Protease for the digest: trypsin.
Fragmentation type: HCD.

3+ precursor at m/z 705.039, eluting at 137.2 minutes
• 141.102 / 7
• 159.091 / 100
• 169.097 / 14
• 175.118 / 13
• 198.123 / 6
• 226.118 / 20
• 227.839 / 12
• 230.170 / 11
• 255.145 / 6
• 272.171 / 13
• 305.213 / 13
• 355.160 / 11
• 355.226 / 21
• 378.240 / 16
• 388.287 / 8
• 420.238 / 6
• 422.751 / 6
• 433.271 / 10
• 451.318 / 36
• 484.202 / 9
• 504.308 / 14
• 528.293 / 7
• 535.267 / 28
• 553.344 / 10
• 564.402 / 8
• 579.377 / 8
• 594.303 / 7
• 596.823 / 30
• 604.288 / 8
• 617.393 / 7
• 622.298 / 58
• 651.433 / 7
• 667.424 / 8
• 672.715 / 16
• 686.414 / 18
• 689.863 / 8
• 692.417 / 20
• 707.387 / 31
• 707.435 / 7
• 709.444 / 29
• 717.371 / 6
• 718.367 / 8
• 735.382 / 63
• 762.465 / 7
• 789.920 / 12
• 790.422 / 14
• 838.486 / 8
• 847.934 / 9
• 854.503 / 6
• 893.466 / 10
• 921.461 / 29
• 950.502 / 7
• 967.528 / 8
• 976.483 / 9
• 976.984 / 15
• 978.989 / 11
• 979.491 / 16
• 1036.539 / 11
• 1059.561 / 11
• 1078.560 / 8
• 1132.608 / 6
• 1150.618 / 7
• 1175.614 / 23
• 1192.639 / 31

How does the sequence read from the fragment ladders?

Precursor (3+) at m/z 705.039: neutral mass 2112.095 Da.

y ladder from the C-terminus, baseline water + proton = 19.018:
y1 175.118: +156.100 = R
y2 272.171: +97.053 = P
y? 709.444: +437.273 = a stretch of undetermined residues
y? 838.486: +129.042 = E
y? 967.528: +129.042 = E
y? 1192.639: +225.111 = perhaps P + Q (order unknown)
MH+ - last y ion: 920.46 = a stretch of undetermined residues

b series, read from the N-terminus, beginning at a proton (1.007):
b1 420.238: +419.231 = D with the terminal +304.21
b2 535.267: +115.029 = D
b3 622.298: +87.031 = S
b4 735.382: +113.084 = L/I
b5 921.461: +186.079 = W

Together the steps give (tmtpro)-DDSLW[gap 225.111]EE[gap 437.273]PR, with each open stretch written as its mass. L is written for L/I.

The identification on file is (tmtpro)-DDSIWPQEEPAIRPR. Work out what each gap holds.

Gap 225.111 -> PQ (225.111)
Gap 437.273 -> PAIR (437.275)
Whole peptide: calculated 2112.092 Da, measured 2112.095.

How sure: high
Annotated peaks:
int. PA-CO 141.10
immonium W 159.09
int. PA 169.10
y1 175.12
int. PQ-CO 198.12
int. PQ 226.12
y2-NH3 255.15
y2 272.17
whole tag 305.21
int. PQE 355.16
y6(2+) 355.23
b1 420.24
int. PQEE 484.20
b2 535.27
a3 594.30
y10(2+) 596.82
b3-H2O 604.29
b3 622.30
y11(2+) 689.86
y6-NH3 692.42
a4 707.39
y6 709.44
b4-H2O 717.37
b4 735.38
y13(2+) 789.92
y13(2+) M+1 790.42
y7 838.49
a5 893.47
b5 921.46
y8-NH3 950.50
y8 967.53
y9-NH3 1078.56
y10-NH3 1175.61
y10 1192.64